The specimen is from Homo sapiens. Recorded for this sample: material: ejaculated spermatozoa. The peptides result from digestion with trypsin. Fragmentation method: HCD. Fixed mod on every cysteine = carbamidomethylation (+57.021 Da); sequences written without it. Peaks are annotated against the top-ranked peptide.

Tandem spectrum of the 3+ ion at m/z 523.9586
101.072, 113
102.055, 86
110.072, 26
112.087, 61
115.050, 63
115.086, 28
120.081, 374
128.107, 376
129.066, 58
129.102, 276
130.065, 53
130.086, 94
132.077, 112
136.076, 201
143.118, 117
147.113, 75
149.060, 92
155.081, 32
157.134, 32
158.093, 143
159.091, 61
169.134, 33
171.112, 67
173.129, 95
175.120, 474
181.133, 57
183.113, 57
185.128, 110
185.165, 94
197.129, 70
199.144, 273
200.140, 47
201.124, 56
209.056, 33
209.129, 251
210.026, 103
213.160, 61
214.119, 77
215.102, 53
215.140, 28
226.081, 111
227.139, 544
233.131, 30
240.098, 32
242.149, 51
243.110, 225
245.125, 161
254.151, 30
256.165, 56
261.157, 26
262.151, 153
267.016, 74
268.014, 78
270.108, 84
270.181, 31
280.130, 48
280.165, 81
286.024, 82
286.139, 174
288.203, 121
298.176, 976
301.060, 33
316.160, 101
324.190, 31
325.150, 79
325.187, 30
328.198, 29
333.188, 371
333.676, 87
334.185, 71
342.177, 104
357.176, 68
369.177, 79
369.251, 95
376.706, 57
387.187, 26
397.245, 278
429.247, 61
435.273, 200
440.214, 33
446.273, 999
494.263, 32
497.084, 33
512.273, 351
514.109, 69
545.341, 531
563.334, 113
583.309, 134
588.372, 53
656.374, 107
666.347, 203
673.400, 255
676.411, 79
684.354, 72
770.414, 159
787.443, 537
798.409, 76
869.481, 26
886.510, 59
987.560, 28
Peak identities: 175.120 y1 +R, 262.151 y2 +S, 333.188 y3 +A, 446.273 y4 +L, 545.341 y5 +V, 673.400 y6 +Q, 787.443 y7 +N, 886.510 y8 +V, 987.560 y9 +T, 227.139 b2 +(+42.01)-LA, 298.176 b3 +A, 397.245 b4 +V, 512.273 b5 +D, 583.309 b6 +A, 684.354 b7 +T, 158.093 y1-NH3, 245.125 y2-NH3, 316.160 y3-NH3, 429.247 y4-NH3, 656.374 y6-NH3, 328.198 y6-H2O++, 770.414 y7-NH3, 869.481 y8-NH3, 209.129 b2-H2O, 280.165 b3-H2O, 494.263 b5-H2O, 666.347 b7-H2O, 128.107 a1, 199.144 a2, 270.181 a3, 369.251 a4, 143.118 internal-AV-CO, 157.134 internal-LA-CO, 171.112 internal-AV, 173.129 internal-TV-CO, 183.113 internal-TV-H2O, 185.128 internal-LA, 185.165 internal-VL-CO, 201.124 internal-TV, 213.160 internal-VL, 214.119 internal-VN, 215.102 internal-VD, 242.149 internal-AAV, 243.110 internal-NQ, 286.139 internal-AVD, 342.177 internal-VNQ, 357.176 internal-AAVD, 387.187 internal-VDAT, 101.072 immonium Q, 112.087 immonium R-NH3
Proposed sequence: (+42.01)-LAAVDATVNQVLASR, probability 99%
Mods: acetylation on the N-terminus; Chemical formula: C67H116N20O23; Precursor mass error: +1.1 ppm; Matched intensity: 71%; Protein: Protein disulfide-isomerase A6 (PDIA6, Q15084); Protein's organism: Homo sapiens; Order taken from the database: L1-A2